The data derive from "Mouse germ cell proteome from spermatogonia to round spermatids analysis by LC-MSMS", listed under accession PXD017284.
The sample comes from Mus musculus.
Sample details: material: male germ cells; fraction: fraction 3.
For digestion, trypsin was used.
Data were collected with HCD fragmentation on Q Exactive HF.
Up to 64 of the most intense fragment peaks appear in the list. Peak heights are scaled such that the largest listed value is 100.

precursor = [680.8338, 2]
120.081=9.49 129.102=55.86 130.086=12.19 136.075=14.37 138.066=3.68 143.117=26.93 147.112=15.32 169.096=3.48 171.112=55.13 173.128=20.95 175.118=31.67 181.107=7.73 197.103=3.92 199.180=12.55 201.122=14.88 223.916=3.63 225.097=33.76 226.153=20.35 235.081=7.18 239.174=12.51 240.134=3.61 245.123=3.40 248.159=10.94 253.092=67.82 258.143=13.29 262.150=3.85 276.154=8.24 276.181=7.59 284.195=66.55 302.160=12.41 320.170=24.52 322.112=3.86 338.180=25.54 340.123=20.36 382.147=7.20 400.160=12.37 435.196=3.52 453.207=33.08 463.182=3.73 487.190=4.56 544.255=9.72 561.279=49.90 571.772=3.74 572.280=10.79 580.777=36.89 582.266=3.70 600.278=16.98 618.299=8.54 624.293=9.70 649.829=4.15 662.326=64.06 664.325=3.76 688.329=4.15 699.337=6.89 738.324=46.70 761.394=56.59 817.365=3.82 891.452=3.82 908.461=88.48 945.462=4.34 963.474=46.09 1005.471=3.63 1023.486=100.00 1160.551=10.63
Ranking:
* LSHDFVTPAMSR (high)
Monoisotopic mass: 1359.6605 Da
Precursor mass error: -5.5 ppm
From protein: Borealin (Cdca8, Q8BHX3)
Observed mass: 1359.653 Da
Residues the ladder does not order: P8-M10
Identified fragments: [(175.118, "y1"), (262.150, "y2"), (561.279, "y5"), (662.326, "y6"), (761.394, "y7"), (908.461, "y8"), (1023.486, "y9"), (1160.551, "y10"), (580.777, "y10^2"), (624.293, "y11^2"), (201.122, "b2"), (338.180, "b3"), (453.207, "b4"), (600.278, "b5"), (699.337, "b6"), (245.123, "y2-NH3"), (544.255, "y5-NH3"), (1005.471, "y9-H2O"), (571.772, "y10-H2O^2"), (320.170, "b3-H2O"), (435.196, "b4-H2O"), (582.266, "b5-H2O"), (173.128, "a2"), (572.280, "a5"), (169.096, "int PA"), (197.103, "int SH-CO"), (225.097, "int SH"), (253.092, "int HD"), (322.112, "int SHD-H2O"), (340.123, "int SHD"), (400.160, "int HDF"), (487.190, "int SHDF"), (120.081, "immonium F")]